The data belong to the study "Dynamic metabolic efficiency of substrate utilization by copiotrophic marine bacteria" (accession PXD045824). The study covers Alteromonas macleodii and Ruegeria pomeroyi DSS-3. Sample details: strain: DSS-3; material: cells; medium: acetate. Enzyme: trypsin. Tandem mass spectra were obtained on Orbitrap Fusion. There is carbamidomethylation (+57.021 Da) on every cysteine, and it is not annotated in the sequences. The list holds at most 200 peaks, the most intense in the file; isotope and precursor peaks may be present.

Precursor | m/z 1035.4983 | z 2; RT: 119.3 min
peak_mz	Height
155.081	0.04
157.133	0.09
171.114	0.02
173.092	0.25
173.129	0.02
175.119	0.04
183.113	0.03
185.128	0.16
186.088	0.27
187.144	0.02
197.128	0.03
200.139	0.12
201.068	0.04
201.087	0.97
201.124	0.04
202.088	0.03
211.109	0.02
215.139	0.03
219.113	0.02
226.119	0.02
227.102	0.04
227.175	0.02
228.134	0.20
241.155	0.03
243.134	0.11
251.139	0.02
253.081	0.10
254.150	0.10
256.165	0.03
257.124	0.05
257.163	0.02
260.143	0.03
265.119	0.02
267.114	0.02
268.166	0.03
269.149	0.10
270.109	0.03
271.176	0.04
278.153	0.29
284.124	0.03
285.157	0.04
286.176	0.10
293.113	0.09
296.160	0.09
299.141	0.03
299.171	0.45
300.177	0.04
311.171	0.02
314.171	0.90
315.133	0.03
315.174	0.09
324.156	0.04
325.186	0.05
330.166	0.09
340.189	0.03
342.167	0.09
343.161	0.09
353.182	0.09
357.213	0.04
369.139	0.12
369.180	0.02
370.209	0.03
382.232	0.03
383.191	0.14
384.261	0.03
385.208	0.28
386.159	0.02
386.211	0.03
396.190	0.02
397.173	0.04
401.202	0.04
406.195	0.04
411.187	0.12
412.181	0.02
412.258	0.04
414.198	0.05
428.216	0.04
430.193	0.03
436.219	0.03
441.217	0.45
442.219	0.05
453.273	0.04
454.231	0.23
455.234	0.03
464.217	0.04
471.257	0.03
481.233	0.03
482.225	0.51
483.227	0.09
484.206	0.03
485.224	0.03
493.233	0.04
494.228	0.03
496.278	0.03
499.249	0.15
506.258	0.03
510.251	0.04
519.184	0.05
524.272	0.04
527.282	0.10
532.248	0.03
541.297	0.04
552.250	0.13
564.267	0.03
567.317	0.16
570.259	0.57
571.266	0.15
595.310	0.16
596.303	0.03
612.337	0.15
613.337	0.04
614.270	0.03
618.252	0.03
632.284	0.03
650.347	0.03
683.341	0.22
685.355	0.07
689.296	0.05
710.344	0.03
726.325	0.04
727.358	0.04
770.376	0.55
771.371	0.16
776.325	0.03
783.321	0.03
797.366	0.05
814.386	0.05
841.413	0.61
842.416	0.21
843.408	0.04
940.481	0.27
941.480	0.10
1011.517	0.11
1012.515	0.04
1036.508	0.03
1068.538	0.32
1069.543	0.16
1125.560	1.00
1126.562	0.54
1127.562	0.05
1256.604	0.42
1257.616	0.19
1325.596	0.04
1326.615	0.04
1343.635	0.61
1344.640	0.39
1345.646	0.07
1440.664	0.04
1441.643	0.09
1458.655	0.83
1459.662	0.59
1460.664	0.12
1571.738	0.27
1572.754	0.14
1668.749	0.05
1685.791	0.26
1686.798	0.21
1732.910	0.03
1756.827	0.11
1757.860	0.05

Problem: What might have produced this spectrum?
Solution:
  AELANLDSMGGAVASIEYMK	confident, 99%

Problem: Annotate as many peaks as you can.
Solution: 278.15 y2; 441.22 y3; 570.26 y4; 683.34 y5; 770.38 y6; 841.41 y7; 940.48 y8; 1011.52 y9; 1068.54 y10; 1125.56 y11; 1256.60 y12; 1343.64 y13; 1458.66 y14; 1571.74 y15; 1685.79 y16; 1756.83 y17; 201.09 b2; 314.17 b3; 385.21 b4; 499.25 b5; 612.34 b6; 727.36 b7; 814.39 b8; 260.14 y2-H2O; 552.25 y4-H2O; 1440.66 y14-H2O; 1441.64 y14-NH3; 1668.75 y16-NH3; 296.16 b3-H2O; 482.23 b5-NH3; 595.31 b6-NH3; 797.37 b8-NH3; 173.09 a2; 286.18 a3; 357.21 a4; 471.26 a5; 157.13 int LA-CO; 171.11 int AV; 173.13 int SI-CO; 183.11 int SI-H2O; 185.13 int LA; 186.09 int AN; 200.14 int NL-CO; 201.12 int SI; 215.14 int EL-CO; 228.13 int NL; 243.13 int EL; 265.12 int EY-CO; 285.16 int GGAV; 293.11 int EY; 299.17 int LAN; 330.17 int SIE; 343.16 int NLD; 401.20 int ASIE; 406.20 int IEY; 412.26 int LANL; 414.20 int ANLD; 428.22 int ELAN; 430.19 int NLDS; 493.23 int SIEY; 202.09 b2 M+1; 300.18 int LAN M+1; 315.17 b3 M+1; 386.21 b4 M+1; 442.22 y3 M+1; 483.23 b5-NH3 M+1; 571.27 y4 M+1; 613.34 b6 M+1; 842.42 y7 M+1; 941.48 y8 M+1; 1012.52 y9 M+1; 1069.54 y10 M+1; 1126.56 y11 M+1; 1127.56 y11 M+2; 1257.62 y12 M+1; 1344.64 y13 M+1; 1345.65 y13 M+2; 1459.66 y14 M+1; 1460.66 y14 M+2; 1572.75 y15 M+1; 1686.80 y16 M+1

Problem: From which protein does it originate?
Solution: Methylmalonyl-CoA mutase (SPO0368, Q5LXF8, Ruegeria pomeroyi), residues 365 to 384.